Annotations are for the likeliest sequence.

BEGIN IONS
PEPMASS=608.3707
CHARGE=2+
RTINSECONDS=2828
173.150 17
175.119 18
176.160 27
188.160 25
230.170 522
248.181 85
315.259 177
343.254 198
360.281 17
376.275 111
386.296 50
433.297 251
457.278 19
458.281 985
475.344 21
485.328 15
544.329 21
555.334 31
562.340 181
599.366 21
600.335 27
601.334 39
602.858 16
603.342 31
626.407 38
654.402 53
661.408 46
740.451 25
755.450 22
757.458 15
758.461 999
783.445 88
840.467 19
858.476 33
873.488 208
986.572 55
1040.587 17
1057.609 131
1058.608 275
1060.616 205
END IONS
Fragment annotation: {"y1": 376.275, "y2": 433.297, "y3": 562.340, "y4": 661.408, "y5": 758.461, "y6": 873.488, "b1": 343.254, "b2": 458.281, "b3": 555.334, "b4": 654.402, "b5": 783.445, "b6": 840.467, "y3-H2O": 544.329, "y5-H2O": 740.451, "a1": 315.259, "a4": 626.407, "a5": 755.450, "precursor-H2O 2+": 599.366, "intact tag": 230.170}
Candidate peptides:
- [+229.1629]-IDPVEGK[+229.1629] (99%)
Modifications: a TMT 6/10/11-plex tag on the N-terminus and a TMT 6/10/11-plex tag on K7 | Intensity explained: 78% | Cleavages seen: 6 of 6 | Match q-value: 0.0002 | Observed mass: 1214.727 Da | Order not shown by the fragments: none

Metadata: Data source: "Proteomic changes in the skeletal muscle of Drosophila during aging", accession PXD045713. The sample material stems from Drosophila melanogaster. Sample details: run type: fraction series; strain: w1118; material: thorax (skeletal muscle), male; mixed conditions: age 1 week and 8 weeks; fraction: 12. Digest: trypsin. Run on Orbitrap Fusion, fragmented with HCD.